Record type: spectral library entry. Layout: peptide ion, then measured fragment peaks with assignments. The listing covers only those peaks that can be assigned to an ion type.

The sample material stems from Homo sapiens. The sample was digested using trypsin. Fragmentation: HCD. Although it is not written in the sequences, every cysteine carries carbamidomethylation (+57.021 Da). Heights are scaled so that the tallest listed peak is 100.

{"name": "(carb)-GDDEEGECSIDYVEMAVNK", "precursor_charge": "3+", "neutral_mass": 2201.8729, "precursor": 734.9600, "ms2": [[101.035, 35, "b1"], [102.055, 26, "imm(E)"], [129.102, 53, "y1-H2O"], [133.043, 25, "imm(C(cam))"], [136.076, 100, "imm(Y)"], [147.113, 40, "y1"], [173.128, 23, "int(SI-CO)"], [187.071, 25, "int(EG)"], [201.123, 26, "int(SI)"], [216.061, 25, "b2"], [229.118, 22, "int(ID)"], [245.077, 40, "int(DE)"], [261.156, 74, "y2"], [331.089, 61, "b3"], [347.101, 28, "int(GEC)"], [360.224, 33, "y3"], [431.260, 32, "y4"], [460.131, 38, "b4"], [562.302, 45, "y5"], [691.344, 76, "y6"], [790.414, 59, "y7"], [953.469, 32, "y8"], [1068.504, 72, "y9"]]}
Confidence in the match: highly likely